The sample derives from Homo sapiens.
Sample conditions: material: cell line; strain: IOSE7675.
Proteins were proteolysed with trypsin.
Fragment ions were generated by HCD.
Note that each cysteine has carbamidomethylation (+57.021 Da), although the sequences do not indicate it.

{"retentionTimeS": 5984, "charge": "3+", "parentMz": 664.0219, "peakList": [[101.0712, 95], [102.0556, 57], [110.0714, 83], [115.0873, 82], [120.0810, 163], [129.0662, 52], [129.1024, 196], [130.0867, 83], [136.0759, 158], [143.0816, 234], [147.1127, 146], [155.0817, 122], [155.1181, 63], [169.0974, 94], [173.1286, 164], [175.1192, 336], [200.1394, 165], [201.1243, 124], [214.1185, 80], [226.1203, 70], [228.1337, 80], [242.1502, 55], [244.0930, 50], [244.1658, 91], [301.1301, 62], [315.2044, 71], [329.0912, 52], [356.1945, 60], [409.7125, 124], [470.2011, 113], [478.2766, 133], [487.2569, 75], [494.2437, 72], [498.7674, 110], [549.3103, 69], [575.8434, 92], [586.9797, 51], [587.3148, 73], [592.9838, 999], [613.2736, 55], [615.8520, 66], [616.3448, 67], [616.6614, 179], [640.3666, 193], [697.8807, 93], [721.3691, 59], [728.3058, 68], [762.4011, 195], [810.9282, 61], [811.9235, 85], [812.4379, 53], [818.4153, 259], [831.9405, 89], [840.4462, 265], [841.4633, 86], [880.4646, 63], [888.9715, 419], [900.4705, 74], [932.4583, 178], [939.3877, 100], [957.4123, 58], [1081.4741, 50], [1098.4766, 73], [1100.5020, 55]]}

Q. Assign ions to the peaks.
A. 175.1192 = y1+, 575.8434 = y9++, 640.3666 = y10++, 697.8807 = y11++, 762.4011 = y12++, 840.4462 = y14++, 888.9715 = y15++, 592.9838 = y15+++, 616.6614 = y16+++, 143.0816 = b2+, 214.1185 = b3+, 831.9405 = y14-NH3++, 880.4646 = y15-NH3++, 115.0873 = a2+, 226.1203 = int(APG), 102.0556 = Imm-E

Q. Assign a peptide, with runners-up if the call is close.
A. AAAPGVEDEPLLRENPRR [99%]